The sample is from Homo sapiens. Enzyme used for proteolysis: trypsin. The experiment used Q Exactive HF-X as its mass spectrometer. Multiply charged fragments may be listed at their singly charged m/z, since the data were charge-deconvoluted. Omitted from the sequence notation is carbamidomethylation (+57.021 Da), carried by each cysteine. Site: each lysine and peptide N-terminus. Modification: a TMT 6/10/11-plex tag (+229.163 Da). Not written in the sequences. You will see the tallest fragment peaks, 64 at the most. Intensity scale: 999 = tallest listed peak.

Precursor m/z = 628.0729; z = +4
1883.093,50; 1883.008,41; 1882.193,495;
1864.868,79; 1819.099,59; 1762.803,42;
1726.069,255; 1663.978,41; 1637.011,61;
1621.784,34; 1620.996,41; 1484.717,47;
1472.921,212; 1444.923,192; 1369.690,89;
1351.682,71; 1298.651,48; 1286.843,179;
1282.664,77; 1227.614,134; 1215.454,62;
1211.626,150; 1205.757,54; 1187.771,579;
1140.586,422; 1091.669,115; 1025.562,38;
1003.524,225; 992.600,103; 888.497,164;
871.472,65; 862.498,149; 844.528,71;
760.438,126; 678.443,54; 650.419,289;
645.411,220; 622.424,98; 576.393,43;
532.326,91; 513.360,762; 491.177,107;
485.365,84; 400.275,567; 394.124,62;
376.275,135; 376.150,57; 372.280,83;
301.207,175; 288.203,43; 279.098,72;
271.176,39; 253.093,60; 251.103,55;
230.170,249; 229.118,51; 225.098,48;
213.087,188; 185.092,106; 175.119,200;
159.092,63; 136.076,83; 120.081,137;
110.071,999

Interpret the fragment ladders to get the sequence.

For the precursor at m/z 628.0729 in charge state 4+, the neutral mass is 2508.262 Da.

Here is the y series, read from the C-terminus and starting from water plus a proton (19.018):
y1 175.119: +156.101 = R
y2 288.203: +113.084 = L/I
y4 532.326: +244.123 = a gap, perhaps F + P, or L/I + M
y5 645.411: +113.085 = L/I
y6 760.438: +115.027 = D
y7 888.497: +128.059 = Q
y8 1003.524: +115.027 = D
y10 1227.614: +224.090 = a gap, perhaps H + S
y11 1298.651: +71.037 = A
y? 1484.717: +186.066 = a gap, perhaps W, or A + D, or E + G
y? 1762.803: +278.086 = a gap, perhaps D + Y, or M + M(+15.99)
Spacing between the final y ion and MH+: 746.47 = a gap, perhaps C(+57.02) + K(+229.16), after taking off the terminal +229.16

b series, read from the N-terminus, beginning at a proton (1.007):
b1 301.207: +300.200 = A with the terminal +229.16
b2 400.275: +99.068 = V
b3 513.360: +113.085 = L/I
b4 650.419: +137.059 = H
b6 862.498: +212.079 = a gap, perhaps D + P
b7 1025.562: +163.064 = Y
b8 1140.586: +115.024 = D
b9 1211.626: +71.040 = A
b10 1282.664: +71.038 = A
b11 1369.690: +87.026 = S
b13 1621.784: +252.094 = a gap, perhaps D + H
b15 1864.868: +243.084 = a gap, perhaps D + Q, or E + N, or G + W

The complement of y 1762.803 lies 97.06 from b 650.419: P
The complement of y 1762.803 lies 115.02 from b 862.498: D
The complement of y 1003.524 lies 137.06 from b 1369.690: H

From these steps alone: AVLHPDYDAASHDQDL<gap 244.123>LR. Leu and Ile weigh the same, so both are written L.

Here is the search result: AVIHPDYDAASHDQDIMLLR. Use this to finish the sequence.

- ML: calculated 244.125, observed 244.123
Calculated mass 2508.263 Da; observed 2508.262 Da.

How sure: very strong
Peak assignments:
110.07,Imm-H
513.36,b3+
400.28,b2+
1140.59,b8+
650.42,b4+
230.17,cleaved tag
1003.52,y8+
645.41,y5+
175.12,y1+
213.09,PD internal
301.21,b1+
888.50,y7+
1211.63,b9+
862.50,b6+
1227.61,y10+
760.44,y6+
491.18,PDYD internal
185.09,PD-CO internal
622.42,a4+
532.33,y4+
1369.69,b11+
485.37,a3+
372.28,a2+
136.08,Imm-Y
1864.87,b15+
1282.66,b10+
279.10,DY internal
1351.68,b11-H2O+
871.47,y7-NH3+
394.12,DYD internal
253.09,HD internal
376.15,PDY internal
251.10,DY-CO internal
229.12,DI internal
225.10,SH internal
1298.65,y11+
1484.72,y13+
288.20,y2+
1762.80,y15+
271.18,y2-NH3+
1025.56,b7+
1621.78,b13+